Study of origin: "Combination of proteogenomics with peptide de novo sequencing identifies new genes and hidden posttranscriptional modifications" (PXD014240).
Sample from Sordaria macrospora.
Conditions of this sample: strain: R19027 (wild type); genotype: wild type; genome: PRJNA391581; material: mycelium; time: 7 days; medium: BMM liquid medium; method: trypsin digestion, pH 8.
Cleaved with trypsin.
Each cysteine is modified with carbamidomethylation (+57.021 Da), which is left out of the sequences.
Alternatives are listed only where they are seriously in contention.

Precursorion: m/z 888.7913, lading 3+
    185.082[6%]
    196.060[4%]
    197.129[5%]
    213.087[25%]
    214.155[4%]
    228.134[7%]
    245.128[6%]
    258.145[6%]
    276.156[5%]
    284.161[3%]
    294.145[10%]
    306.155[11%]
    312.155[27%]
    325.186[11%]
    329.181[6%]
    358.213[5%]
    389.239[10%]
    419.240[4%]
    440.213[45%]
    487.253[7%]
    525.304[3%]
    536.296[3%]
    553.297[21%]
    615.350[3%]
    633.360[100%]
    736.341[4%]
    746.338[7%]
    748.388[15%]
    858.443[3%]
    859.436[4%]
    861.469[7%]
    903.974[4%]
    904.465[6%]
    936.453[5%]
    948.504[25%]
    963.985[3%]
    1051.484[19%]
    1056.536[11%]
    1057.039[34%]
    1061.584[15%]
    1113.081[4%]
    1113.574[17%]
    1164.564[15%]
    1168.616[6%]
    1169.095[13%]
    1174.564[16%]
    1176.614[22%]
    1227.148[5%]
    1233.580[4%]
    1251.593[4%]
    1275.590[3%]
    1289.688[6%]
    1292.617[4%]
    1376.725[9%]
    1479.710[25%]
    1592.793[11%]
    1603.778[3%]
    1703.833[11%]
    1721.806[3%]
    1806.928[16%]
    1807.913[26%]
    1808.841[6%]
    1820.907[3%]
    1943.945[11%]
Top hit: DPVQIPAHPGFESLDLSIDPFLEK [confident]
Mods: none; Error: +1.4 ppm; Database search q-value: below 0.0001; From protein: Eukaryotic translation initiation factor 3 subunit H (SMACR_03033, A0A8S8ZNR9); Organism: Sordaria macrospora; Observed mass: 2663.352 Da
Peaks accounted for:
    185.082[6%] <?>
    196.060[4%] <?>
    197.129[5%] <int(PV)>
    213.087[25%] <b2>
    214.155[4%] <?>
    228.134[7%] <int(VQ)>
    245.128[6%] <int(PF)>
    258.145[6%] <y2-H2O>
    276.156[5%] <y2>
    284.161[3%] <a3>
    294.145[10%] <b3-H2O>
    306.155[11%] <int(PAH)>
    312.155[27%] <b3>
    325.186[11%] <int(PVQ)>
    329.181[6%] <?>
    358.213[5%] <int(PFL)>
    389.239[10%] <y3>
    419.240[4%] <int(IPAH)>
    440.213[45%] <b4>
    487.253[7%] <int(PFLE)>
    525.304[3%] <a5>
    536.296[3%] <?>
    553.297[21%] <b5>
    615.350[3%] <y5-H2O>
    633.360[100%] <y5>
    736.341[4%] <?>
    746.338[7%] <?>
    748.388[15%] <y6>
    858.443[3%] <b8>
    859.436[4%] <?>
    861.469[7%] <y7>
    903.974[4%] <?>
    904.465[6%] <?>
    936.453[5%] <?>
    948.504[25%] <y8>
    963.985[3%] <y17-NH3²⁺>
    1051.484[19%] <?>
    1056.536[11%] <y19²⁺>
    1057.039[34%] <?>
    1061.584[15%] <y9>
    1113.081[4%] <y20²⁺>
    1113.574[17%] <?>
    1164.564[15%] <?>
    1168.616[6%] <?>
    1169.095[13%] <?>
    1174.564[16%] <?>
    1176.614[22%] <y10>
    1227.148[5%] <?>
    1233.580[4%] <?>
    1251.593[4%] <?>
    1275.590[3%] <?>
    1289.688[6%] <y11>
    1292.617[4%] <?>
    1376.725[9%] <y12>
    1479.710[25%] <?>
    1592.793[11%] <?>
    1603.778[3%] <b15>
    1703.833[11%] <?>
    1721.806[3%] <?>
    1806.928[16%] <y16>
    1807.913[26%] <?>
    1808.841[6%] <?>
    1820.907[3%] <?>
    1943.945[11%] <?>